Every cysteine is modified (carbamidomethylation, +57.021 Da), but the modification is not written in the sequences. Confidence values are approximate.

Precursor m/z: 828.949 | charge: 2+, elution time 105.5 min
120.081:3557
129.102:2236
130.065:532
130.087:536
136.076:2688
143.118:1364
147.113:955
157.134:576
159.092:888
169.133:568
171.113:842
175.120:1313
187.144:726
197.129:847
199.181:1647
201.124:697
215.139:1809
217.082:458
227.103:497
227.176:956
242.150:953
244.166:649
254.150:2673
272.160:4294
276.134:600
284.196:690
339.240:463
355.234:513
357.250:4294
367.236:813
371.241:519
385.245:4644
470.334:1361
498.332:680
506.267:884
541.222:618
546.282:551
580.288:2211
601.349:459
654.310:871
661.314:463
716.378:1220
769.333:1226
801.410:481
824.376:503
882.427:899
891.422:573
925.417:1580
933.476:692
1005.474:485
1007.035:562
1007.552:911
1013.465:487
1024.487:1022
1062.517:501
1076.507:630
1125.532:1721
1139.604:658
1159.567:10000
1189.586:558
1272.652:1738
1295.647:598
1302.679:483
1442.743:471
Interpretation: LTGIIPEDQAIDLMK (prob. 0.99)
PTMs: none
Molecular formula: C73H125N17O24S
Explained intensity: 63%
Neutral mass: 1655.883 Da
Ion assignments: 1159.567 y10+ | 385.245 b4+ | 272.160 b3+ | 357.250 a4+ | 254.150 b3-H2O+ | 129.102 y1-H2O+ | 580.288 y10++ | 215.139 b2+ | 1272.652 y11+ | 199.181 internal-II-CO | 143.118 internal-GI-CO | 470.334 a5+ | 227.176 internal-II | 147.113 y1+ | 506.267 y4+ | 654.310 internal-PEDQAI | 197.129 b2-H2O+ | 171.113 internal-GI | 367.236 b4-H2O+ | 187.144 a2+ | 933.476 y8+ | 284.196 internal-GII | 498.332 b5+ | 244.166 a3+ | 541.222 internal-PEDQA | 130.087 y1-NH3+ | 1062.517 y9+ | 227.103 internal-PE | 801.410 y7-NH3+ | 1442.743 y13+
Probable second peptide in the scan: AIGIIIANPEFEDVR [z=2] - 175.120 y1+ | 242.150 b3+ | 355.234 b4+ | 891.422 y7+ | 1076.507 y9+ | 1189.586 y10+ | 1302.679 y11+

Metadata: Protein cleavage by trypsin.